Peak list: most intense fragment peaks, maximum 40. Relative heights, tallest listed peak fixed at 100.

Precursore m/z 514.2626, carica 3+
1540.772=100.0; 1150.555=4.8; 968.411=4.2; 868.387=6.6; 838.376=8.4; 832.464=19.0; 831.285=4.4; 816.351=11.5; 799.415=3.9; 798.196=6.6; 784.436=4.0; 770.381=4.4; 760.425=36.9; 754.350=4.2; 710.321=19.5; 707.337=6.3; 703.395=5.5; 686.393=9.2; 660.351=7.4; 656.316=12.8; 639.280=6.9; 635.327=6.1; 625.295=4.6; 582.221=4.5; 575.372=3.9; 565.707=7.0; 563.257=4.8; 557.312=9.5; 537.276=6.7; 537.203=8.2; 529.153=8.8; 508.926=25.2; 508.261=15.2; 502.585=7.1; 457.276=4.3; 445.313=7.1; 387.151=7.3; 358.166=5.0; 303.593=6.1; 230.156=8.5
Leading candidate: KTYADMAGEEVAKK (0.90)
Modifications: none; Chemical formula: C66H109N17O23S; Monoisotopic mass: 1539.7603 Da; Precursor error: +3.7 ppm; Intensity explained: 49%; Backbone bonds with an ion: 5 of 13; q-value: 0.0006; Observed mass: 1539.766 Da; Order not shown by the fragments: K1-T2, Y3-M6, V11-K14
Marked peaks:
1540.772=100.0 [parent]; 1150.555=4.8 [unknown]; 968.411=4.2 [unknown]; 868.387=6.6 [unknown]; 838.376=8.4 [b8]; 832.464=19.0 [unknown]; 831.285=4.4 [unknown]; 816.351=11.5 [unknown]; 799.415=3.9 [unknown]; 798.196=6.6 [unknown]; 784.436=4.0 [unknown]; 770.381=4.4 [unknown]; 760.425=36.9 [y7]; 754.350=4.2 [unknown]; 710.321=19.5 [b6]; 707.337=6.3 [unknown]; 703.395=5.5 [y6]; 686.393=9.2 [unknown]; 660.351=7.4 [unknown]; 656.316=12.8 [y12(2+)]; 639.280=6.9 [unknown]; 635.327=6.1 [unknown]; 625.295=4.6 [unknown]; 582.221=4.5 [unknown]; 575.372=3.9 [unknown]; 565.707=7.0 [unknown]; 563.257=4.8 [unknown]; 557.312=9.5 [unknown]; 537.276=6.7 [unknown]; 537.203=8.2 [unknown]; 529.153=8.8 [unknown]; 508.926=25.2 [unknown]; 508.261=15.2 [parent-H2O(3+)]; 502.585=7.1 [unknown]; 457.276=4.3 [unknown]; 445.313=7.1 [y4]; 387.151=7.3 [AGEE internal]; 358.166=5.0 [unknown]; 303.593=6.1 [unknown]; 230.156=8.5 [unknown]

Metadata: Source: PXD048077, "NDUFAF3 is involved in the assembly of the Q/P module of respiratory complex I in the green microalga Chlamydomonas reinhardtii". Sample source (organism): Chlamydomonas reinhardtii. The digestion used trypsin. The instrument was Q Exactive.